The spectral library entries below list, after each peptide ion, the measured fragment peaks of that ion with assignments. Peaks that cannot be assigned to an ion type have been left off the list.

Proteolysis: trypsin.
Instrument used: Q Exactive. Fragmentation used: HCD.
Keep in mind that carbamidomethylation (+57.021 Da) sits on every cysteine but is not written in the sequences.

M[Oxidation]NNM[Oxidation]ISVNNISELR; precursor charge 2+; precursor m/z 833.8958
175.12	191	y1
186.12	39	int VN-CO
198.09	80	b2-CH4SO
214.12	780	int VN
228.13	49	int NI
229.09	29	int NN
245.06	67	b2-NH3
262.08	382	b2
271.17	29	y2-NH3
288.20	235	y2
312.13	71	b3-CH4SO
358.12	28	b3-H2O
359.10	162	b3-NH3
376.13	223	b3
417.24	48	y3
459.17	115	b4-CH4SO
504.28	286	y4
506.14	69	b4-NH3
523.16	279	b4
608.25	40	a5
617.36	106	y5
619.23	28	b5-NH3
636.25	30	b5
731.40	144	y6
828.41	66	y7-NH3
845.45	456	y7
944.51	266	y8
1014.52	65	y9-NH3
1031.54	999	y9
1144.63	331	y10
1227.67	162	y11-CH4SO
1291.65	64	y11
1341.70	75	y12-CH4SO
Confidence in the match: 99%

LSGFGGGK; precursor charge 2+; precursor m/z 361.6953
120.08	266	Imm-F
129.10	288	y1-H2O
130.09	92	y1-NH3
145.06	17	int SG
147.11	163	y1
173.13	376	a2
177.10	74	int GF-CO
183.11	41	b2-H2O
186.12	83	y2-H2O
187.11	30	y2-NH3
201.12	155	b2
204.13	253	y2
205.10	46	int GF
240.13	30	b3-H2O
243.15	19	y3-H2O
261.16	276	y3
262.12	23	int GFG
318.18	671	y4
465.25	234	y5
522.27	601	y6
591.29	105	y7-H2O
609.30	999	y7
Confidence in the match: 99%